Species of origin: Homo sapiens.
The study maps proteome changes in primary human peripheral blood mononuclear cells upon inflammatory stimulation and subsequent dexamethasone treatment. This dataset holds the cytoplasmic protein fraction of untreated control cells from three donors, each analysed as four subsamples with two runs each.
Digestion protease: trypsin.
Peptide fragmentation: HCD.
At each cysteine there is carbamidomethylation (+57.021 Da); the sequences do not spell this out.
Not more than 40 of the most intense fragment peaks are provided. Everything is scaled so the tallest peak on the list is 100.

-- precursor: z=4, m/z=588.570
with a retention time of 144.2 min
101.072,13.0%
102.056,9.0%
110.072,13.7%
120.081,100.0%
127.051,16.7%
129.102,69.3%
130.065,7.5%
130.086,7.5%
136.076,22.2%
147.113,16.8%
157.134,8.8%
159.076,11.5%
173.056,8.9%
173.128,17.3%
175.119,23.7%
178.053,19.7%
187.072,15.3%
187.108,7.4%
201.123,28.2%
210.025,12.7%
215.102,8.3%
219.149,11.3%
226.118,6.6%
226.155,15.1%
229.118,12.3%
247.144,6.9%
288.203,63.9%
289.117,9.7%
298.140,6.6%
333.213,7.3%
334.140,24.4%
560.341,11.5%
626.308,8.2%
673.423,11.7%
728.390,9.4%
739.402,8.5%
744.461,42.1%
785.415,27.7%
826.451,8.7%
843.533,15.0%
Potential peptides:
* GDVDISLPKVEGDLKGPEVDIR: 90%
Elemental formula: C102H171N27O36 | Calculated monoisotopic mass: 2350.2380 Da | Matched intensity: 20% | Bonds covered: 6 of 21 | From protein: Neuroblast differentiation-associated protein AHNAK (AHNAK, Q09666) | Measured neutral mass: 2350.251 Da
Matched peaks:
101.072,13.0% = unknown
102.056,9.0% = Imm-E
110.072,13.7% = unknown
120.081,100.0% = unknown
127.051,16.7% = unknown
129.102,69.3% = unknown
130.065,7.5% = unknown
130.086,7.5% = unknown
136.076,22.2% = unknown
147.113,16.8% = unknown
157.134,8.8% = unknown
159.076,11.5% = unknown
173.056,8.9% = b2
173.128,17.3% = unknown
175.119,23.7% = y1
178.053,19.7% = unknown
187.072,15.3% = unknown
187.108,7.4% = unknown
201.123,28.2% = unknown
210.025,12.7% = unknown
215.102,8.3% = unknown
219.149,11.3% = unknown
226.118,6.6% = unknown
226.155,15.1% = unknown
229.118,12.3% = unknown
247.144,6.9% = unknown
288.203,63.9% = y2
289.117,9.7% = unknown
298.140,6.6% = unknown
333.213,7.3% = unknown
334.140,24.4% = unknown
560.341,11.5% = unknown
626.308,8.2% = unknown
673.423,11.7% = unknown
728.390,9.4% = y6
739.402,8.5% = unknown
744.461,42.1% = unknown
785.415,27.7% = y7
826.451,8.7% = y15++
843.533,15.0% = unknown